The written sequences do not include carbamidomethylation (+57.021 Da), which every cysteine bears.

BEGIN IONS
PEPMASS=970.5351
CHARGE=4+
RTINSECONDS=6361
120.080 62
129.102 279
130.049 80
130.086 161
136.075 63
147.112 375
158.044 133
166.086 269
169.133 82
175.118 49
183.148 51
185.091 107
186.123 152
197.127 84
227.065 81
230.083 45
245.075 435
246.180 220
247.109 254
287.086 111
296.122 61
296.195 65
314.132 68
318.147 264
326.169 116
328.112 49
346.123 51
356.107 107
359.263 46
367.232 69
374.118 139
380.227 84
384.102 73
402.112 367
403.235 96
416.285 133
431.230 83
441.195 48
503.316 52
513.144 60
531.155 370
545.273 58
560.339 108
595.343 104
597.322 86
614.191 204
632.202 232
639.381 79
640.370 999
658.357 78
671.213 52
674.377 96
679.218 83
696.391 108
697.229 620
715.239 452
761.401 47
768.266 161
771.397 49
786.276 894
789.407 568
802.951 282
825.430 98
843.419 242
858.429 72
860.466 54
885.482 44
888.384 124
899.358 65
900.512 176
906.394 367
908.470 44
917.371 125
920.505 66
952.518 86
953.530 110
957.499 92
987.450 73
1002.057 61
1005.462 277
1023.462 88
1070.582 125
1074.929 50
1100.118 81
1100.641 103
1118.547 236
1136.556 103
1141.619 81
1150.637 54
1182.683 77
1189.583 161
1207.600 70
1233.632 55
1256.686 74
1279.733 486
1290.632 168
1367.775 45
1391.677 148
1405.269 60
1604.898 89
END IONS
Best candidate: VM[Oxidation]AINLAGVGKPSLPSEPVVALDPIDPPGKPEVISVTR [0.90]
Modified residues: oxidation on M2
Molecular formula: C174H292N44O53S
Monoisotopic mass: 3878.1227 Da
Error: -2.9 ppm
Bond coverage: 17 of 37
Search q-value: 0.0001
Precursor neutral mass: 3878.111 Da
Annotation: 175.118 is y1; 247.109 is b2; 296.122 is internal PSE-H2O; 296.195 is internal PVV; 314.132 is internal PSE; 318.147 is b3; 326.169 is internal EPV; 367.232 is b4-CH4SO; 380.227 is internal PPGK; 403.235 is a4; 431.230 is b4; 441.195 is internal DPID; 545.273 is b5; 595.343 is internal PVVALD; 640.370 is y12++; 658.357 is b6; 802.951 is y15++; 860.466 is y16++; 885.482 is b9; 900.512 is y8; 952.518 is y18++; 1002.057 is y19++; 1100.118 is y21++; 1182.683 is y11; 1256.686 is y24++; 1279.733 is y12; 1367.775 is b14; 1405.269 is y27++; 1604.898 is y15

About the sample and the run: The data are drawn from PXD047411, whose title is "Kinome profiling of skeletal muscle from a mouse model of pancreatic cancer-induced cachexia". The sample under study is from Mus musculus. Quadriceps lysate (1 mg protein) enriched on multiplexed kinase inhibitor beads, then reduced, alkylated and digested with trypsin; C18 cleanup; nanoLC C18 120-min gradient; Orbitrap data-dependent acquisition with HCD. Recorded for this sample: strain: C57BL/6J; material: quadriceps muscle; extract: multiplexed kinase inhibitor bead enrichment. Peptides were generated by digestion with trypsin. Instrument: Q Exactive HF; fragmentation: HCD.